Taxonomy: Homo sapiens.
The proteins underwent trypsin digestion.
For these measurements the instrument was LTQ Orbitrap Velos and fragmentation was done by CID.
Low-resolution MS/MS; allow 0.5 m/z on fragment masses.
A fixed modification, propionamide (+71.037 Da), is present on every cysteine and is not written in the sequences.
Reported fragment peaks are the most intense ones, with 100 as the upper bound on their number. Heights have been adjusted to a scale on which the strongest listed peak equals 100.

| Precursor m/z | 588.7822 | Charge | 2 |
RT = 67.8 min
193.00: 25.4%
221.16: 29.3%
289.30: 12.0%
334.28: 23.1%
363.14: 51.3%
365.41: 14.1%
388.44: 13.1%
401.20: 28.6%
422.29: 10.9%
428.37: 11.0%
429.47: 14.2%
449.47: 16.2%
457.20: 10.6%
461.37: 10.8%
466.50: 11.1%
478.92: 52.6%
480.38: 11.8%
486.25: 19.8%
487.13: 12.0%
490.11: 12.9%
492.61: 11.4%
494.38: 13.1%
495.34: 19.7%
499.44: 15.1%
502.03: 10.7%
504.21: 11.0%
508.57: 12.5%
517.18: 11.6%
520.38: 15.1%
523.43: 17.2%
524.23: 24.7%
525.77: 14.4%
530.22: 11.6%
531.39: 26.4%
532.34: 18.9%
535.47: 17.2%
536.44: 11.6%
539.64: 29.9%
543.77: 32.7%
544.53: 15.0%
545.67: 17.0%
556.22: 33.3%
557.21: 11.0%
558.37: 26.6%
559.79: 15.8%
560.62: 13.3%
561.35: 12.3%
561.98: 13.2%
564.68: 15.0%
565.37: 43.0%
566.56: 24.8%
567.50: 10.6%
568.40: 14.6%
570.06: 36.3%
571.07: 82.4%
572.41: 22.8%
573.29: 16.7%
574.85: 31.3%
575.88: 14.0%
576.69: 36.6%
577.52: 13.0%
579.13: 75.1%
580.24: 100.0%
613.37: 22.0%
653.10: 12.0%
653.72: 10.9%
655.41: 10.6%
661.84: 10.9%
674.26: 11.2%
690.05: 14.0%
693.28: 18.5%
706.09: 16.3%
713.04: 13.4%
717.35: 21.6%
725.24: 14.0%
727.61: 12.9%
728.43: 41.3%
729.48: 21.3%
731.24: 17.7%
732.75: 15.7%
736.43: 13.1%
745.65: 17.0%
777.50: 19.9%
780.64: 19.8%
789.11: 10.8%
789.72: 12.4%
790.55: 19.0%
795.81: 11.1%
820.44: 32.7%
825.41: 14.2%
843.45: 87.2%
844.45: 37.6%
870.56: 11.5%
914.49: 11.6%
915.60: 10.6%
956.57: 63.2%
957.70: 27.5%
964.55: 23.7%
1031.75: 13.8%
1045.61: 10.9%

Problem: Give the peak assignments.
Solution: 494.38 = y_4; 565.37 = y_5; 728.43 = y_6; 843.45 = y_7; 956.57 = y_8; 478.92 = y_8++; 221.16 = b_2; 334.28 = b_3; 825.41 = y_7-H2O; 580.24 = precursor-H2O++; 729.48 = y_6 iso1; 844.45 = y_7 iso1; 957.70 = y_8 iso1

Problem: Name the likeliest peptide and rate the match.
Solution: GYIDYAEFAK
P(correct): 99%

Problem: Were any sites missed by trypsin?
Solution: No site was missed.

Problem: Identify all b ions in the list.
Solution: b2 and b3.

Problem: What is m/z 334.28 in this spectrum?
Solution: m/z 334.28 is labelled b_3, which refers to the first 3 residues (GYI), charge 1+.